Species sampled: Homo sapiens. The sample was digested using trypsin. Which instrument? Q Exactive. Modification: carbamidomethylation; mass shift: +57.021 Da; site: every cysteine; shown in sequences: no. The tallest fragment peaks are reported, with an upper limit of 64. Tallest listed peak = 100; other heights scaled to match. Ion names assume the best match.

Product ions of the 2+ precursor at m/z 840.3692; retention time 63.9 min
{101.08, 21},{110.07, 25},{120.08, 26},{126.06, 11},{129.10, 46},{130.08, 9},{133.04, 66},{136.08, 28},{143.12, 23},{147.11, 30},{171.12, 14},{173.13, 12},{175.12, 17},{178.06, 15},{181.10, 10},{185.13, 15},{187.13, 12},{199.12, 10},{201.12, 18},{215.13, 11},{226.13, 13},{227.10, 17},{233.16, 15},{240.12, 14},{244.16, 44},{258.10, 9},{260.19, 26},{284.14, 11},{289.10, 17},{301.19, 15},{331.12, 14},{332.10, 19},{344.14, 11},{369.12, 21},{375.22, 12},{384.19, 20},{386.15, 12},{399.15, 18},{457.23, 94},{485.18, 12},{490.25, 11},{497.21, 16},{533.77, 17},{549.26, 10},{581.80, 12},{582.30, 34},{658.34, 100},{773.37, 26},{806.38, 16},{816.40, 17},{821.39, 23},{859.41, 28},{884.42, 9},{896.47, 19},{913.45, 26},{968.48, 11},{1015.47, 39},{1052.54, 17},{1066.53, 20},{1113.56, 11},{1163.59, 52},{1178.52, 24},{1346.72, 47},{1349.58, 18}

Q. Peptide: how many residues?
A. 15 residues in total.

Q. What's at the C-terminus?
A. Lysine, i.e. K.

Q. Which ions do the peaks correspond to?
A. y1 (147.11), y2 (260.19), y3 (375.22), y4 (490.25), y6 (658.34), y7 (773.37), y9 (1015.47), y10 (1178.52), y12 (1349.58), b5-NH3 (485.18), a2 (143.12), internal CGN (332.10), internal DDL (344.14), internal DPAD (399.15), Imm-C(cam) (133.04), Imm-Y (136.08)

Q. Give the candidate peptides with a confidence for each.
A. GLCGNYNQDPADDLK, very high